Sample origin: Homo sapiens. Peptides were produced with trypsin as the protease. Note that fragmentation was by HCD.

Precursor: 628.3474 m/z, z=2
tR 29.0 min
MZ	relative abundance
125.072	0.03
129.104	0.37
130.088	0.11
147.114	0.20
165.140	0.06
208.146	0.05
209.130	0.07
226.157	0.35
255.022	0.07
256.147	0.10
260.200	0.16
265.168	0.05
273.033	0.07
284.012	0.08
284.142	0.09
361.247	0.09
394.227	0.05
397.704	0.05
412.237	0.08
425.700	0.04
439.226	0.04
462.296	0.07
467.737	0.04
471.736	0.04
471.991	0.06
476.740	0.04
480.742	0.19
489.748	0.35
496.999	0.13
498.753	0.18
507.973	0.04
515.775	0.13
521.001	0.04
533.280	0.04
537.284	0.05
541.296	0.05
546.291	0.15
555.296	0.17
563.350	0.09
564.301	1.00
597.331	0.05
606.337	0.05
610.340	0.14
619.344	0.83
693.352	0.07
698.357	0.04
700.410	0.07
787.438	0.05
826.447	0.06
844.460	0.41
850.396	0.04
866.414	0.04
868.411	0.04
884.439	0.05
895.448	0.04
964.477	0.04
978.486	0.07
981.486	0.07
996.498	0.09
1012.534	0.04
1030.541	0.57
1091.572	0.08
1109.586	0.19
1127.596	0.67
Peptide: KPWGSHTTTLK (99%)
Elemental formula: C57H90N16O16; Calculated monoisotopic mass: 1254.6721 Da; Source protein: Sterile alpha motif domain-containing protein 7 (SAMD7, Q7Z3H4); Protein positions: 261-271; Organism: Homo sapiens; Neutral mass: 1254.680 Da; Residues whose order the peaks leave open: none
Identified fragments: 129.104 = y1-H2O; 130.088 = y1-NH3; 147.114 = y1; 208.146 = b2-H2O; 209.130 = b2-NH3; 226.157 = b2; 256.147 = PW-CO internal; 260.200 = y2; 284.142 = PW internal; 361.247 = y3; 394.227 = b3-H2O; 397.704 = b7^2; 412.237 = b3; 439.226 = b8-H2O^2; 462.296 = y4; 489.748 = b9-H2O^2; 498.753 = b9^2; 515.775 = y9^2; 546.291 = b10-H2O^2; 555.296 = b10^2; 563.350 = y5; 564.301 = y10^2; 619.344 = p-H2O^2; 693.352 = b6; 700.410 = y6; 787.438 = y7; 826.447 = y8-H2O; 844.460 = y8; 895.448 = b8; 978.486 = b9-H2O; 996.498 = b9; 1012.534 = y9-H2O; 1030.541 = y9; 1091.572 = b10-H2O; 1109.586 = b10; 1127.596 = y10